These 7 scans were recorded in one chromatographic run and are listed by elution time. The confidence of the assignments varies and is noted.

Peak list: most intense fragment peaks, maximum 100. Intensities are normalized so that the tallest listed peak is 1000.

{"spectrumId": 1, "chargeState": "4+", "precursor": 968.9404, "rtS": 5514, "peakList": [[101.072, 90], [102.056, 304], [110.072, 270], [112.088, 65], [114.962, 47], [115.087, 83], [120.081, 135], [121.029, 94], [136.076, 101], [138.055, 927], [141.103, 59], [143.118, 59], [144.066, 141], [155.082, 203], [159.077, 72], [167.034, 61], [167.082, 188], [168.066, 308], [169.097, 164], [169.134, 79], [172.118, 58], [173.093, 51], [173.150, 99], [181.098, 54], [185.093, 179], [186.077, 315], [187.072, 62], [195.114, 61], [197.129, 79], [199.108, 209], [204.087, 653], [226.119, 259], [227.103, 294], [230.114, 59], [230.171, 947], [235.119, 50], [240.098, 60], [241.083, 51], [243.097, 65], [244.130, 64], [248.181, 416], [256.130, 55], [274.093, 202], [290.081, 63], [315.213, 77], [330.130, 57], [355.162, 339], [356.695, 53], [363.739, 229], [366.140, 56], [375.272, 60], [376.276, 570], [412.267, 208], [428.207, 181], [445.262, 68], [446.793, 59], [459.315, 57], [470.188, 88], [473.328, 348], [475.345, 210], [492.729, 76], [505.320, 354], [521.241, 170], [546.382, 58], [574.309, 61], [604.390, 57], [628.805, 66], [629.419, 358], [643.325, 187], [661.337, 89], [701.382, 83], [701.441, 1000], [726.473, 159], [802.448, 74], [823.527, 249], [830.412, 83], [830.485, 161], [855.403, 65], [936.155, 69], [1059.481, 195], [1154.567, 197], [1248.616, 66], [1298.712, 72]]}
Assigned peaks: 376.276 -> y1; 505.320 -> y2; 604.390 -> y3; 701.441 -> y4; 830.485 -> y5; 1298.712 -> y9; 445.262 -> b3; 574.309 -> b4; 643.325 -> b5-H3PO4; 855.403 -> b7-H3PO4; 1154.567 -> b10-H3PO4; 101.072 -> immonium Q; 102.056 -> immonium E; 230.171 -> tag ion
Proposed peptide: [TMT6plex]-GSAES[Phospho]PDEGITTTEGEGEC[Carbamidomethyl]EQTPEELEPVEK[TMT6plex]
Confidence: 85%
Close rivals: nothing close

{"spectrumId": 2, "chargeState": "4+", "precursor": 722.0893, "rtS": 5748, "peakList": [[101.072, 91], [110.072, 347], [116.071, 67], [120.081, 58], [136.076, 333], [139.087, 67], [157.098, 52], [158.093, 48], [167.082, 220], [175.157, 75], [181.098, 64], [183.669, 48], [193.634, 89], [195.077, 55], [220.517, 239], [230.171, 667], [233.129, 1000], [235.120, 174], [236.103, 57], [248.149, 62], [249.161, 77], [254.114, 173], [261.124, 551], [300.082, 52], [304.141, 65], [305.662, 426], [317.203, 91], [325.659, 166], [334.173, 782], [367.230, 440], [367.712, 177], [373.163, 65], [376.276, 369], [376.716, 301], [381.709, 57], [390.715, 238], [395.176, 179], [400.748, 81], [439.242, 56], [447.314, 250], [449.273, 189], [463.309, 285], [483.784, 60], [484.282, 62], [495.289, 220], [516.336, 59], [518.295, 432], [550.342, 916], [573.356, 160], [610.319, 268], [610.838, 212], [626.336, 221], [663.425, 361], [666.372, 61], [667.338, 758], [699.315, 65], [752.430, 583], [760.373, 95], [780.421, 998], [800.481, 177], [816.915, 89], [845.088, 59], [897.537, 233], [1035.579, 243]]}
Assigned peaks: 376.276 -> y1; 463.309 -> y2; 550.342 -> y3; 663.425 -> y4; 800.481 -> y5; 400.748 -> y5++; 897.537 -> y6; 449.273 -> y6++; 367.230 -> b1; 495.289 -> b2; 248.149 -> b2++; 610.319 -> b3; 305.662 -> b3++; 667.338 -> b4; 334.173 -> b4++; 780.421 -> b5; 390.715 -> b5++; 439.242 -> b6++; 483.784 -> y7-H3PO4++; 325.659 -> b4-NH3++; 381.709 -> b5-H2O++; 752.430 -> a5; 233.129 -> internal PY-CO; 235.120 -> internal PH; 261.124 -> internal PY; 101.072 -> immonium Q; 110.072 -> immonium H; 136.076 -> immonium Y; 230.171 -> tag ion; 484.282 -> y7-H3PO4++ isotope
Proposed peptide: [TMT6plex]-HQDGLPYIDDS[Phospho]PSSS[Phospho]PHLSSK[TMT6plex]
Confidence: 45%
Close rivals: [TMT6plex]-HQDGLPY[Phospho]IDDSPSSS[Phospho]PHLSSK[TMT6plex] (confidence 20%); [TMT6plex]-HQDGLPYIDDSPSS[Phospho]S[Phospho]PHLSSK[TMT6plex] (confidence 10%); [TMT6plex]-HQDGLPYIDDSPS[Phospho]SS[Phospho]PHLSSK[TMT6plex] (confidence 5%)
The doubt is over which residue is modified.

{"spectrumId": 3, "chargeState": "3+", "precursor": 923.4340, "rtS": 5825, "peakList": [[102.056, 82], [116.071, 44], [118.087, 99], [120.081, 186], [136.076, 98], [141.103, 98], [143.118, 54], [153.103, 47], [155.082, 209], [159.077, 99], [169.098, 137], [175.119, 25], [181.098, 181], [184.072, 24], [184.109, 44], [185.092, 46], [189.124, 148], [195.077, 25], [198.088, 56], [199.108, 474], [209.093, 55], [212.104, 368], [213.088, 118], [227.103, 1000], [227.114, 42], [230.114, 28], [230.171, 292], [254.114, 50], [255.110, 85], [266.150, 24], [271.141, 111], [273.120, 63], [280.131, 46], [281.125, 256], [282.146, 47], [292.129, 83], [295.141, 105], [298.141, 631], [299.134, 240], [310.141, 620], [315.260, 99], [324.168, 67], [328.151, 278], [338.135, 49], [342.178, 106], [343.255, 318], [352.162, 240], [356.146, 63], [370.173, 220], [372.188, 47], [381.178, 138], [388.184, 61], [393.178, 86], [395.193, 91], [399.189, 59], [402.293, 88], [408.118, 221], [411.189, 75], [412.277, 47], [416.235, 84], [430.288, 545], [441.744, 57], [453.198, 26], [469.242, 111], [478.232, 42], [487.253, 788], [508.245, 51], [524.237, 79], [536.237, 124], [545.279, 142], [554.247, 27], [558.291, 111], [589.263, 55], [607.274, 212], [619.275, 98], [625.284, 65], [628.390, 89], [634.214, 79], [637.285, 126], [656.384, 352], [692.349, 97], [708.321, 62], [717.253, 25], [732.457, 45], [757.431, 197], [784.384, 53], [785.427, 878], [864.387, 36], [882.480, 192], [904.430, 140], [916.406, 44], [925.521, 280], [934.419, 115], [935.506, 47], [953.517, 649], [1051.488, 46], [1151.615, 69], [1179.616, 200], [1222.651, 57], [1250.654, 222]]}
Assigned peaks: 118.087 -> y1; 189.124 -> y2; 487.253 -> y6; 558.291 -> y7; 784.384 -> y9; 343.255 -> b1; 430.288 -> b2; 656.384 -> b4; 785.427 -> b5; 882.480 -> b6; 953.517 -> b7; 1179.616 -> b9; 1250.654 -> b10; 372.188 -> y5-H2O; 469.242 -> y6-H2O; 412.277 -> b2-H2O; 935.506 -> b7-H2O; 315.260 -> a1; 402.293 -> a2; 628.390 -> a4; 757.431 -> a5; 925.521 -> a7; 1151.615 -> a9; 1222.651 -> a10; 212.104 -> internal PGG; 266.150 -> internal PAP; 273.120 -> internal GGSA; 280.131 -> internal EPA-H2O; 298.141 -> internal EPA; 299.134 -> internal PGGS; 310.141 -> internal PET-H2O; 328.151 -> internal PET; 338.135 -> internal PEE-H2O; 356.146 -> internal PEE; 370.173 -> internal PGGSA; 395.193 -> internal EPAP; 399.189 -> internal TPEA; 408.118 -> internal PET[Phospho]; 453.198 -> internal PEEP; 524.237 -> internal PEEPA; 554.247 -> internal PETPE; 625.284 -> internal PETPEA; 634.214 -> internal PET[Phospho]PE; 102.056 -> immonium E; 230.171 -> tag ion
Proposed peptide: [TMT6plex]-LSPEEPAPEAPET[Phospho]PETPEAPGGSAV
Confidence: 50%
Close rivals: [TMT6plex]-LSPEEPAPEAPETPET[Phospho]PEAPGGSAV (confidence 45%)
The doubt is over which residue is modified.

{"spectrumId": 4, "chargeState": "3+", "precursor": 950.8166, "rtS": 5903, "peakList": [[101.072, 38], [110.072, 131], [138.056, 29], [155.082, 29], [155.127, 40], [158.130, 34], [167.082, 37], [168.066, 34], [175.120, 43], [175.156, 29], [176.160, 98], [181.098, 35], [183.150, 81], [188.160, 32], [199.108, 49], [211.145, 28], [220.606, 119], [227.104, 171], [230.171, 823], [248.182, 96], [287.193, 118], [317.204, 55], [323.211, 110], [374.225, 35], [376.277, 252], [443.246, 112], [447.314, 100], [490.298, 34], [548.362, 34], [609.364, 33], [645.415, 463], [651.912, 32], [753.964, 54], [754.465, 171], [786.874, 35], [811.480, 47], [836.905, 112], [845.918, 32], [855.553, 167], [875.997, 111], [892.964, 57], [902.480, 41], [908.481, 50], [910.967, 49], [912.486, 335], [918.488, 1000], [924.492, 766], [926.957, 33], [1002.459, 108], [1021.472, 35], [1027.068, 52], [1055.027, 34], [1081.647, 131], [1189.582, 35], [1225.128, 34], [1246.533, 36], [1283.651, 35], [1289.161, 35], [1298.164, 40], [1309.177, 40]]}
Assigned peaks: 376.277 -> y1; 447.314 -> y2; 548.362 -> y3; 645.415 -> y4; 323.211 -> y4++; 855.553 -> y6; 1081.647 -> y8; 753.964 -> y12++; 811.480 -> y13++; 875.997 -> y14++; 287.193 -> b1; 374.225 -> b2; 443.246 -> b3-H3PO4; 1002.459 -> b8-H3PO4; 1246.533 -> b10-H3PO4; 786.874 -> b13-H3PO4++; 230.171 -> tag ion
Proposed peptide: [TMT6plex]-GSS[Phospho]EESVDEDRGLVPEPLPTAK[TMT6plex]
Confidence: 55%
Close rivals: [TMT6plex]-GSSEES[Phospho]VDEDRGLVPEPLPTAK[TMT6plex] (confidence 40%)
The doubt is over which residue is modified.

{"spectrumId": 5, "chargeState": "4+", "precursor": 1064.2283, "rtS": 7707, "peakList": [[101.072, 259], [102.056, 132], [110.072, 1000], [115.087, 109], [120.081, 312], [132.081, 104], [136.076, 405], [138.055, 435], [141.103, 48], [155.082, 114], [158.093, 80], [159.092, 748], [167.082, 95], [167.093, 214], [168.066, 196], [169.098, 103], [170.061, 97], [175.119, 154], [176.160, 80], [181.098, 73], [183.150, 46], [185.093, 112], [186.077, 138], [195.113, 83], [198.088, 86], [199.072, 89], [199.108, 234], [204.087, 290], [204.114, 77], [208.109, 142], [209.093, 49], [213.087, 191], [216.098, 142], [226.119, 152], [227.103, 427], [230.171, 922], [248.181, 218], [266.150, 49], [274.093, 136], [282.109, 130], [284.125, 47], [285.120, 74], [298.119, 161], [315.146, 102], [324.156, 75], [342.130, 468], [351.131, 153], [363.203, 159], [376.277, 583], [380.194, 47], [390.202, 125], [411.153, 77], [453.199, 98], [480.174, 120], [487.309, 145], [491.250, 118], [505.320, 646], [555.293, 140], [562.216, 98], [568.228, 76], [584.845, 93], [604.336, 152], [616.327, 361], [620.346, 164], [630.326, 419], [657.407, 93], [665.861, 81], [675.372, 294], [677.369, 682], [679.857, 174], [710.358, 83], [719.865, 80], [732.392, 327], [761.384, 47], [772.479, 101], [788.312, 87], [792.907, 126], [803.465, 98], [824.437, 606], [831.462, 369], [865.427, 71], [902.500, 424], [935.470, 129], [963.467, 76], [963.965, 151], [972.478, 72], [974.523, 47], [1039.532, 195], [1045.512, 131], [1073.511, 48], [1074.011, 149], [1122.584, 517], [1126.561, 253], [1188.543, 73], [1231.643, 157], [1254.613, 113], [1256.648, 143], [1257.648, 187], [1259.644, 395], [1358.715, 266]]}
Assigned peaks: 376.277 -> y1; 505.320 -> y2; 620.346 -> y3; 677.369 -> y4; 824.437 -> y5; 1039.532 -> y7; 1126.561 -> y8; 1254.613 -> y9; 390.202 -> b1; 491.250 -> b2; 604.336 -> b3; 675.372 -> b4; 732.392 -> b5; 831.462 -> b6; 902.500 -> b7; 1122.584 -> b9; 1259.644 -> b10; 630.326 -> b10++; 1358.715 -> b11; 679.857 -> b11++; 792.907 -> b13++; 963.467 -> b16++; 1073.511 -> b18++; 487.309 -> y2-H2O; 935.470 -> y6-NH3; 803.465 -> a6; 1231.643 -> a10; 185.093 -> internal PD-CO; 198.088 -> internal QS-H2O; 199.108 -> internal PE-CO; 209.093 -> internal PE-H2O; 213.087 -> internal PD; 216.098 -> internal QS; 227.103 -> internal PE; 315.146 -> internal WQ; 324.156 -> internal PEP; 342.130 -> internal PED; 453.199 -> internal PEPE; 562.216 -> internal PEDYG; 568.228 -> internal PEPED; 101.072 -> immonium Q; 102.056 -> immonium E; 110.072 -> immonium H; 120.081 -> immonium F; 136.076 -> immonium Y; 159.092 -> immonium W; 230.171 -> tag ion; 963.965 -> b16++ isotope
Proposed peptide: [TMT6plex]-C[Carbamidomethyl]TIAGVAYGHVPEPEDYGC[Carbamidomethyl]S[Phospho]PDEWQSSQFGDEK[TMT6plex]
Confidence: 90%
Close rivals: [TMT6plex]-C[Carbamidomethyl]TIAGVAYGHVPEPEDY[Phospho]GC[Carbamidomethyl]SPDEWQSSQFGDEK[TMT6plex] (confidence 5%)
The doubt is over which residue is modified.

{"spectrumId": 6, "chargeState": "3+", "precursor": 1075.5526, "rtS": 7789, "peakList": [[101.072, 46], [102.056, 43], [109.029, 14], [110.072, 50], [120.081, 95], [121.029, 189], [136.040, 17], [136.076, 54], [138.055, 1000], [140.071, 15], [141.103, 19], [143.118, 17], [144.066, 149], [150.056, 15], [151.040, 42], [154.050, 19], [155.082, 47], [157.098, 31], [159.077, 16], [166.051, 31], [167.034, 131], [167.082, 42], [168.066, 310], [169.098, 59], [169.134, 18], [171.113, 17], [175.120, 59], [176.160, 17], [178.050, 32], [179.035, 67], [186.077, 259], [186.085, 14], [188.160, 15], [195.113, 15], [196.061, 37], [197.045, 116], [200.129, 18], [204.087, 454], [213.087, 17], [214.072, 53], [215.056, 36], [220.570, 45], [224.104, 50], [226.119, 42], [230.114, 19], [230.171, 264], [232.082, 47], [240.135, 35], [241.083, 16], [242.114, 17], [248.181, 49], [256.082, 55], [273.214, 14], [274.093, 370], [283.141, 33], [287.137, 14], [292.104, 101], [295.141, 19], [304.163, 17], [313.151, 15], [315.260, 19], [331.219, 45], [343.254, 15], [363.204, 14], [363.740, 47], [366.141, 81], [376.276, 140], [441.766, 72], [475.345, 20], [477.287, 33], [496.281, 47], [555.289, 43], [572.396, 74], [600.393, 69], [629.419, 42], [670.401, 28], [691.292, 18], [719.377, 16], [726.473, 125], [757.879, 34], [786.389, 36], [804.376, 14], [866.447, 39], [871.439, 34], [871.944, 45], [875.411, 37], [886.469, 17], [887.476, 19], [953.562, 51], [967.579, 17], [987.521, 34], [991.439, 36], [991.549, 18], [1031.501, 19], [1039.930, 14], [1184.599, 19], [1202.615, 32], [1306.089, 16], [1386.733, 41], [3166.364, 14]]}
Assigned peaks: 376.276 -> y1; 475.345 -> y2; 572.396 -> y3; 629.419 -> y4; 726.473 -> y5; 363.740 -> y5++; 967.579 -> y8; 991.549 -> b8-H3PO4; 496.281 -> b8-H3PO4++; 757.879 -> b13-H3PO4++; 786.389 -> b14-H3PO4++; 871.439 -> b16-H3PO4++; 102.056 -> immonium E; 120.081 -> immonium F; 136.076 -> immonium Y; 230.171 -> tag ion; 871.944 -> b16-H3PO4++ isotope
Proposed peptide: [TMT6plex]-GPRPGS[Phospho]LDYSSGEGLGLTFGGPSPGPVK[TMT6plex]
Confidence: 80%
Close rivals: [TMT6plex]-GPRPGSLDYSS[Phospho]GEGLGLTFGGPSPGPVK[TMT6plex] (confidence 5%)
The doubt is over which residue is modified.

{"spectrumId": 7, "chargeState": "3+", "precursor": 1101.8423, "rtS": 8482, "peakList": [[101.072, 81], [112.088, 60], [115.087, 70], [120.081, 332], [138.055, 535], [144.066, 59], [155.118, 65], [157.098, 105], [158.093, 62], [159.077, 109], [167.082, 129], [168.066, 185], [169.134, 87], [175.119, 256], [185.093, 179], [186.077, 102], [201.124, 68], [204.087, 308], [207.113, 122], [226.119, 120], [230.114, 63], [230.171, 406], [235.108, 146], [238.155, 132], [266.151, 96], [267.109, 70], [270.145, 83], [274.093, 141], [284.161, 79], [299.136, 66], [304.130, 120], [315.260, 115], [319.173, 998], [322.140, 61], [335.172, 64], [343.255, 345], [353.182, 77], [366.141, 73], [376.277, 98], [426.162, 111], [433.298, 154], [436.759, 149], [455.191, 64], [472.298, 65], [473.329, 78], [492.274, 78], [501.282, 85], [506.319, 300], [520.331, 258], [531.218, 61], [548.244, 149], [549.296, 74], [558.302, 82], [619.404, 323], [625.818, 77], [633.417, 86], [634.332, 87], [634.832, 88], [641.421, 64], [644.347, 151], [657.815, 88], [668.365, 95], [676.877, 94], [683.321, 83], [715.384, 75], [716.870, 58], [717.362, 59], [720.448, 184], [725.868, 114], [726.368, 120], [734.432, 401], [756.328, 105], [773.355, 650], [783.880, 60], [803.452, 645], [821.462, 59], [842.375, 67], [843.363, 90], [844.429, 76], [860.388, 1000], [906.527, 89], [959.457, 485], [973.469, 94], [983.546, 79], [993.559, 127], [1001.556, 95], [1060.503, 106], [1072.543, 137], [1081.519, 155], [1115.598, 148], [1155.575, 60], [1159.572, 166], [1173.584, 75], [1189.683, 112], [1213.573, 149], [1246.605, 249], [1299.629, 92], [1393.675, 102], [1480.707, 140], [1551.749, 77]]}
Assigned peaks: 175.119 -> y1; 319.173 -> y3; 548.244 -> y6; 773.355 -> y8; 860.388 -> y9; 959.457 -> y10; 1072.543 -> y11; 1159.572 -> y12; 1246.605 -> y13; 1393.675 -> y14; 1480.707 -> y15; 1551.749 -> y16; 343.255 -> b1; 506.319 -> b2; 619.404 -> b3; 734.432 -> b4; 1213.573 -> b8; 158.093 -> y1-NH3; 531.218 -> y6-NH3; 756.328 -> y8-NH3; 842.375 -> y9-H2O; 843.363 -> y9-NH3; 803.452 -> b5-H3PO4; 1001.556 -> b7-H3PO4; 1081.519 -> b7-H2O; 1115.598 -> b8-H3PO4; 315.260 -> a1; 157.098 -> internal SP-CO; 159.077 -> internal AS; 167.082 -> internal SP-H2O; 185.093 -> internal SP; 201.124 -> internal SI; 207.113 -> internal SF-CO; 226.119 -> internal PQ; 230.114 -> internal AAS; 235.108 -> internal SF; 266.151 -> internal VSP-H2O; 284.161 -> internal VSP; 304.130 -> internal SFS-H2O; 322.140 -> internal SFS; 455.191 -> internal PQGGD; 101.072 -> immonium Q; 112.088 -> immonium R-NH3; 120.081 -> immonium F; 230.171 -> tag ion
Proposed peptide: [TMT6plex]-IYIDS[Phospho]PTNTSIS[Phospho]AASFSSLVSPQGGDGSR
Confidence: 45%
Close rivals: [TMT6plex]-IYIDS[Phospho]PTNTS[Phospho]ISAASFSSLVSPQGGDGSR (confidence 35%); [TMT6plex]-IYIDSPT[Phospho]NTSIS[Phospho]AASFSSLVSPQGGDGSR (confidence 5%); [TMT6plex]-IYIDSPT[Phospho]NTS[Phospho]ISAASFSSLVSPQGGDGSR (confidence 5%)
The doubt is over which residue is modified.

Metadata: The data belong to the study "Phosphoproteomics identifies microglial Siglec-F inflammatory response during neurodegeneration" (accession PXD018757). Sample species: Mus musculus. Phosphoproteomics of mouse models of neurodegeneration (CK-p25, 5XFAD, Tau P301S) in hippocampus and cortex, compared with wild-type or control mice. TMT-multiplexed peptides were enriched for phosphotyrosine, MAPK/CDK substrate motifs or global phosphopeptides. Sample details: method: TMT labelled, phosphopeptide enrichment, LC-MS/MS. Enzyme: trypsin. Peptide fragmentation: HCD.